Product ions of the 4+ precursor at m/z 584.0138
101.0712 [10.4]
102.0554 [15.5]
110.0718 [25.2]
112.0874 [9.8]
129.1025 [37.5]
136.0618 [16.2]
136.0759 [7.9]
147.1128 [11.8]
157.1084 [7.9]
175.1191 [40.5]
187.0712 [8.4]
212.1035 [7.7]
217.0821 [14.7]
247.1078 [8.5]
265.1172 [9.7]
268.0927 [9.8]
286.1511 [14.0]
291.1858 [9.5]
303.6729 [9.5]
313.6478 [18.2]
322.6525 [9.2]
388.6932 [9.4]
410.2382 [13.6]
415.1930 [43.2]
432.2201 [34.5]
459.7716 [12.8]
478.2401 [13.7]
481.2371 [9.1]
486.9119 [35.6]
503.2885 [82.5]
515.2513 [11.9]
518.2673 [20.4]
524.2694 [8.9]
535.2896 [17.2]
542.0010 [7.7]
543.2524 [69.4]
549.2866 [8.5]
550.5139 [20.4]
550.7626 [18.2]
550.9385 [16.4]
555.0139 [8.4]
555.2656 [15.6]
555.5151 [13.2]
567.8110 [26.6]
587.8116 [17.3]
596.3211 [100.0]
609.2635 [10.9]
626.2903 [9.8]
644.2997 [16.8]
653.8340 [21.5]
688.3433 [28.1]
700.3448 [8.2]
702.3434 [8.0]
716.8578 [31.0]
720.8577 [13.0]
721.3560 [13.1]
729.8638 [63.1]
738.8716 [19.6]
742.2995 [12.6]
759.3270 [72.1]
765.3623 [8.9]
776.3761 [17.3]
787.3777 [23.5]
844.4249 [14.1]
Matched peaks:
| m/z | ion |
|---|---|
| 175.1191 | y1 |
| 291.1858 | y4 2+ |
| 410.2382 | y6 2+ |
| 459.7716 | y7 2+ |
| 503.2885 | y8 2+ |
| 567.8110 | y9 2+ |
| 596.3211 | y10 2+ |
| 653.8340 | y11 2+ |
| 286.1511 | b2 |
| 415.1930 | b3 |
| 543.2524 | b4 |
| 644.2997 | b5 |
| 322.6525 | b5 2+ |
| 759.3270 | b6 |
| 157.1084 | y1-H2O |
| 587.8116 | y10-NH3 2+ |
| 688.3433 | y12-H3PO4 2+ |
| 738.8716 | y13-H3PO4 2+ |
| 626.2903 | b5-H2O |
| 313.6478 | b5-H2O 2+ |
| 742.2995 | b6-NH3 |
| 515.2513 | a4 |
| 187.0712 | int(GE) |
| 217.0821 | int(TD) |
| 101.0712 | Imm-Q |
| 102.0554 | Imm-E |
| 110.0718 | Imm-H |
| 112.0874 | Imm-R-NH3 |
Candidate: REEQTDTS[+79.9663]DGESVTHHIRR
Reliability: 95%
Modifications: phosphorylation on S8
Molecular formula: C89H146N33O39P
Calculated mass: 2332.0193 Da
Cleavages seen: 13 of 18
Neutral mass: 2332.026 Da
Order not fixed by the main ion series: R1-E2, T7-S8, T14-H15, H16-R18

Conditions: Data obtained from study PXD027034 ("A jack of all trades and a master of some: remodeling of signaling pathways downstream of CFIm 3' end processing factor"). Source organism: Homo sapiens. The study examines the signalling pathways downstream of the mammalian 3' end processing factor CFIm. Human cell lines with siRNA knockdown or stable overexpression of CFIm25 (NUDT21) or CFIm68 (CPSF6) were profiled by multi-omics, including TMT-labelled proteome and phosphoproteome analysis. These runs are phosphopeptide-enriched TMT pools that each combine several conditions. Experimental condition: material: cultured cells (cell line). Data acquired on Q Exactive HF.